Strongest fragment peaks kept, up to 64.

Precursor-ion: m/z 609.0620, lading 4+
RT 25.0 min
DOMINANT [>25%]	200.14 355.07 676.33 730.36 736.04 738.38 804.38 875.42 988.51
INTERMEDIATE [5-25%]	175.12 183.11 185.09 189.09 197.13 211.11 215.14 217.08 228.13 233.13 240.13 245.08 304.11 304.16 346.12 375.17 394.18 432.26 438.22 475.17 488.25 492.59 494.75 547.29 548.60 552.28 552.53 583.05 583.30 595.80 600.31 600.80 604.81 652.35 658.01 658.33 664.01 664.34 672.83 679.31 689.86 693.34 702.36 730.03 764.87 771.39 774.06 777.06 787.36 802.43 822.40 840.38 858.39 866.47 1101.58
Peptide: NLTDEEKKPYNILAQEDKER, probability 99%
PTMs: none
Calculated mass: 2432.2183 Da
Mass error: +0.2 ppm
Explained intensity: 73%
Bonds covered: 15 of 19
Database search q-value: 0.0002
Measured neutral mass: 2432.219 Da
Order not shown by the fragments: N1-L2, Y10-N11, K18-E19
Fragment annotation: 175.12: y1 | 189.09: TD-CO internal | 197.13: LT-H2O internal | 200.14: a2 | 211.11: b2-NH3 | 215.14: LT internal | 217.08: TD internal | 228.13: b2 | 245.08: DE internal | 346.12: TDE internal | 375.17: PYN internal | 394.18: y6-NH3²⁺ | 432.26: y3 | 438.22: y7²⁺ | 475.17: TDEE internal | 488.25: PYNI internal | 492.59: y12³⁺ | 494.75: y8²⁺ | 547.29: y4 | 552.28: y18⁴⁺ | 552.53: y18⁴⁺ isotope | 600.80: b10-H2O²⁺ | 604.81: p-NH3⁴⁺ | 664.01: y16³⁺ | 664.34: y16³⁺ isotope | 676.33: y5 | 689.86: y11²⁺ | 702.36: y17³⁺ | 736.04: y18³⁺ | 738.38: y12²⁺ | 771.39: b13-NH3²⁺ | 787.36: y6-NH3 | 802.43: y13²⁺ | 804.38: y6 | 858.39: y7-NH3 | 866.47: y14²⁺ | 875.42: y7 | 988.51: y8 | 1101.58: y9

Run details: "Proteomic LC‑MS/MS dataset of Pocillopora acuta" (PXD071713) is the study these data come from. Sample: Pocillopora acuta. Enzyme used for proteolysis: trypsin. Which instrument and fragmentation? Q Exactive HF and HCD.